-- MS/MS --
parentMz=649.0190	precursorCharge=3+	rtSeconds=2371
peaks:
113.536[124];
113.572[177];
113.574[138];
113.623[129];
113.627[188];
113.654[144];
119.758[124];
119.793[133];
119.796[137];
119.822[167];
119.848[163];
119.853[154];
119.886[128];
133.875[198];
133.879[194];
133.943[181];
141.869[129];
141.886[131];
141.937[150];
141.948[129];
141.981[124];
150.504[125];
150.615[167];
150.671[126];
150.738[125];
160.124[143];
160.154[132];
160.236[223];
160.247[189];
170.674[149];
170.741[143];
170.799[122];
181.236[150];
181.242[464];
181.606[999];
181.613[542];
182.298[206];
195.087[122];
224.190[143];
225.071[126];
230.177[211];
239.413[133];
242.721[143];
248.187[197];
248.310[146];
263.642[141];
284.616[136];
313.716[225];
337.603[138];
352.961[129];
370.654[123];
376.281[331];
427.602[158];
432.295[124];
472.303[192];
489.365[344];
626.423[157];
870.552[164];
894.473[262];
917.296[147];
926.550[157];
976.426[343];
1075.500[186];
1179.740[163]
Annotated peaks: 376.281 y1 | 489.365 y2 | 626.423 y3 | 313.716 y3^2 | 870.552 y5 | 472.303 b2 | 976.426 b7 | 1075.500 b8
Best match: [TMT6plex]-IEGC[Carbamidomethyl]DDGVIMHLK[TMT6plex]
Estimated confidence: confident, 99%
Modified residues: a TMT 6/10/11-plex tag on the N-terminus, carbamidomethylation on C4 and a TMT 6/10/11-plex tag on K13; Precursor error: +7.0 ppm; Share of listed intensity explained: 16%; Bonds covered: 6 of 12; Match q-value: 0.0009; Neutral mass: 1944.035 Da

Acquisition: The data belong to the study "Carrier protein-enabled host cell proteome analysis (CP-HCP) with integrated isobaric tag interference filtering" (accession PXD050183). The origin of the sample is Escherichia coli. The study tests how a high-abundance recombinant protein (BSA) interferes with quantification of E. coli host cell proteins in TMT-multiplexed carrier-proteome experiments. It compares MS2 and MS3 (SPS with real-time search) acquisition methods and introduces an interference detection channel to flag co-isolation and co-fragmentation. Sample details: strain: DH5-alpha; material: cell lysate digest; medium: LB broth. Digestion: trypsin. Mass spectrometer: Orbitrap Fusion. Fragmentation method: HCD.